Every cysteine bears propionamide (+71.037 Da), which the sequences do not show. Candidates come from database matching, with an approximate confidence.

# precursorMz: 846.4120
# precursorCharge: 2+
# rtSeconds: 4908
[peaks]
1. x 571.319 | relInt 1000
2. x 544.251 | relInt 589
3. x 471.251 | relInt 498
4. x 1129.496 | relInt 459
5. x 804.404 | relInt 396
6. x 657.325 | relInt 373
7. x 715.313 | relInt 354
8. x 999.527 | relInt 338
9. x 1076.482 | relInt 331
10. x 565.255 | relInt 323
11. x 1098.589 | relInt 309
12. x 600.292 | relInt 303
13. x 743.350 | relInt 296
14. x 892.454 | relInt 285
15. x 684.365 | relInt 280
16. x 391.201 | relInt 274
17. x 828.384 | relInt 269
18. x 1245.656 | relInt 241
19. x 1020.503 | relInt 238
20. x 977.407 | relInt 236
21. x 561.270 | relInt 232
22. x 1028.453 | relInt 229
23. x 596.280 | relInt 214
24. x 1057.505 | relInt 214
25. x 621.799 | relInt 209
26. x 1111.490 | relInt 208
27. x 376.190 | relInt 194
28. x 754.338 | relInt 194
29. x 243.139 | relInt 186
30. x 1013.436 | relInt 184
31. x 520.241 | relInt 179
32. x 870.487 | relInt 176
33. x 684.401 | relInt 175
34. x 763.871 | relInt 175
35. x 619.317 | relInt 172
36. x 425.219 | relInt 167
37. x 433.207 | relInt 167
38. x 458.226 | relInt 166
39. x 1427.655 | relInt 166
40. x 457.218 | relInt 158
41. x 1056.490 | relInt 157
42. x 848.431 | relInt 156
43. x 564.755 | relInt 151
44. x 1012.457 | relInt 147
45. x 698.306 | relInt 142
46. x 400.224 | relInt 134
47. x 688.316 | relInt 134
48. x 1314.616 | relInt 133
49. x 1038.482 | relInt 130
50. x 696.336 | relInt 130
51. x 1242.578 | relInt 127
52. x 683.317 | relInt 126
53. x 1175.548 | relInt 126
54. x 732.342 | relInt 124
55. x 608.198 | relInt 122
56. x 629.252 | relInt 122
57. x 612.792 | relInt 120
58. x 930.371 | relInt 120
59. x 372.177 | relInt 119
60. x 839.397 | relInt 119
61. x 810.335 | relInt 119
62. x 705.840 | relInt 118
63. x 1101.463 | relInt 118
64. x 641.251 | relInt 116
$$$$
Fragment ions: 471.251 -> b4, 600.292 -> b5, 715.313 -> b6, 1028.453 -> b9, 1129.496 -> b10, 1242.578 -> b11, 1427.655 -> b13, 433.207 -> y4-NH3, 1111.490 -> b10-H2O
Assignment: VEELEDQGQTLANVF (99%)
Modifications: none | Formula: C73H114N18O28 | Theoretical neutral mass: 1690.8050 Da | Precursor mass error: +2.6 ppm | Intensity explained: 18% | Backbone bonds with an ion: 7 of 14 | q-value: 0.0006 | Source protein: Ephexin-1 (NGEF, Q8N5V2) | Location: 550-564 | Specificity: one end was not made by the enzyme | Order taken from the database: V1-L4, Q7-Q9, A12-N13, V14-F15

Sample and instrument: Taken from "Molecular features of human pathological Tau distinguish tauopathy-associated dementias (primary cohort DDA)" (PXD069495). The biological source of the sample is Homo sapiens. The sample: material: cerebral cortex; clinical group: chronic traumatic encephalopathy; extract: sarkosyl-insoluble fraction. Digestion of the proteins employed trypsin. Data acquired on timsTOF Pro.